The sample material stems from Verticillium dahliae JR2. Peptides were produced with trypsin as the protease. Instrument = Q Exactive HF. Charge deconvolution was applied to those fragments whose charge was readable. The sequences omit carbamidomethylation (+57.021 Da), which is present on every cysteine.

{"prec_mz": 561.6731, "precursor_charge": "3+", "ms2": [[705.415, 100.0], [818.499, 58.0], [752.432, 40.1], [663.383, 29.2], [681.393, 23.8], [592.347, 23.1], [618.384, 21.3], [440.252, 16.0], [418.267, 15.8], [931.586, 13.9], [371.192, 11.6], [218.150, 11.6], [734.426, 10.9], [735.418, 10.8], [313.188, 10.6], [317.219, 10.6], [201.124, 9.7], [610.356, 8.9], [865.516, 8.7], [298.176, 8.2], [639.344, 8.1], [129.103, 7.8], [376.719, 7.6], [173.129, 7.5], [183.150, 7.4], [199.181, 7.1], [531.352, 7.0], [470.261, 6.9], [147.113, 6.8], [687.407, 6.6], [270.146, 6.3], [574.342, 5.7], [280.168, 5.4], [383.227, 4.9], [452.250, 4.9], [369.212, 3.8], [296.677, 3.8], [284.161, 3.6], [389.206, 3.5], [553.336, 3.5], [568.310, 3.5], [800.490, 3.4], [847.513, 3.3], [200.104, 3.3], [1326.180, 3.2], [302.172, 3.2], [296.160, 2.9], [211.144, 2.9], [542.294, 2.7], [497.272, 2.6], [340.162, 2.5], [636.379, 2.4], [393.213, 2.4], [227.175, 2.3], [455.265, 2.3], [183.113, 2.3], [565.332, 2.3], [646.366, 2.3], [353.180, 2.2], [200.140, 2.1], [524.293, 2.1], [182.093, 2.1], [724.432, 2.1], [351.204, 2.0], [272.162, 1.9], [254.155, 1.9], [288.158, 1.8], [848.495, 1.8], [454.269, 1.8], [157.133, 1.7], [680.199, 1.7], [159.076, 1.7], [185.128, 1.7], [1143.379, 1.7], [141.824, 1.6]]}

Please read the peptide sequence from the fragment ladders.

A precursor at m/z 561.6731 with charge 3+ means a neutral mass of 1681.997 Da.

Stepping through the y ions from the C-terminus, beginning from water plus a proton (19.018):
y1 147.113: +128.095 = K
y2 218.150: +71.037 = A
y3 317.219: +99.069 = V
y4 418.267: +101.048 = T
y5 531.352: +113.085 = L/I
y6 618.384: +87.032 = S
y7 705.415: +87.031 = S
y8 818.499: +113.084 = L/I
y9 931.586: +113.087 = L/I
Subtracting the last y ion from MH+: 751.42 = a gap, left open

b ions, from the N-terminus, starting at a proton (1.007):
b2 200.104: +199.097 = a gap (could be A + Q, in either order)
b3 313.188: +113.084 = L/I
b? 610.356: +297.168 = a gap, left open
b? 681.393: +71.037 = A
b? 752.432: +71.039 = A
b? 865.516: +113.084 = L/I

Together the steps give <gap 199.097>L<gap 297.168>AALLSSLTVAK, with each open stretch written as its mass. L stands for leucine or isoleucine, which have the same mass.

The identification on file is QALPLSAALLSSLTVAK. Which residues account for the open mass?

- QA: calculated 199.096, observed 199.097
- PLS: calculated 297.169, observed 297.168
Whole peptide: calculated 1681.998 Da, measured 1681.997.

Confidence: 98%
Ions assigned: 129.10 y1-H2O, 147.11 y1, 157.13 internal AL-CO, 159.08 internal SA, 182.09 b2-H2O, 183.15 internal LP-CO, 185.13 internal AL, 199.18 internal LL-CO, 200.10 b2, 200.14 y2-H2O, 201.12 y2-NH3, 211.14 internal LP, 218.15 y2, 227.18 internal LL, 270.15 internal LSS-H2O, 272.16 internal LSA, 280.17 internal PLS-H2O, 284.16 internal SLT-H2O, 288.16 internal LSS, 296.16 b3-NH3, 298.18 internal PLS, 302.17 internal SLT, 313.19 b3, 317.22 y3, 369.21 internal PLSA, 389.21 internal SSLT, 393.21 b4-NH3, 418.27 y4, 440.25 internal PLSAA, 531.35 y5, 553.34 internal PLSAAL, 592.35 b6-H2O, 610.36 b6, 618.38 y6, 663.38 b7-H2O, 681.39 b7, 687.41 y7-H2O, 705.42 y7, 724.43 a8, 734.43 b8-H2O, 752.43 b8, 800.49 y8-H2O, 818.50 y8, 847.51 b9-H2O, 848.50 b9-NH3, 865.52 b9, 931.59 y9